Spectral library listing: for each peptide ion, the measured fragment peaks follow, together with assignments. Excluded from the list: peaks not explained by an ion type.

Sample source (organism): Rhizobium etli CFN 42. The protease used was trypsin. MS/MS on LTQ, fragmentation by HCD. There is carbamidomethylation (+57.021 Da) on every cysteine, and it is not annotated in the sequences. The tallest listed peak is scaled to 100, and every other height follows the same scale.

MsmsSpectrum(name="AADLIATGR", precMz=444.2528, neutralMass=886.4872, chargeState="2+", MZ=[115.0873, 143.0823, 157.1340, 158.0932, 175.1198, 185.1292, 199.1811, 201.1245, 215.1150, 227.1765, 229.1195, 232.1413, 258.1097, 300.1562, 333.1902, 343.1988, 371.1945, 404.2271, 517.3115, 630.3956, 745.4233], h=[30, 25, 4, 9, 36, 6, 10, 30, 5, 5, 8, 7, 82, 6, 15, 20, 16, 99, 100, 28, 58], ann=["a2", "b2", "int IA-CO", "y1-NH3", "y1", "int IA", "int LI-CO", "int DL-CO", "y2-NH3", "int LI", "int DL", "y2", "b3", "int ADL", "y3", "a4", "b4", "y4", "y5", "y6", "y7"])
Conf.: near certain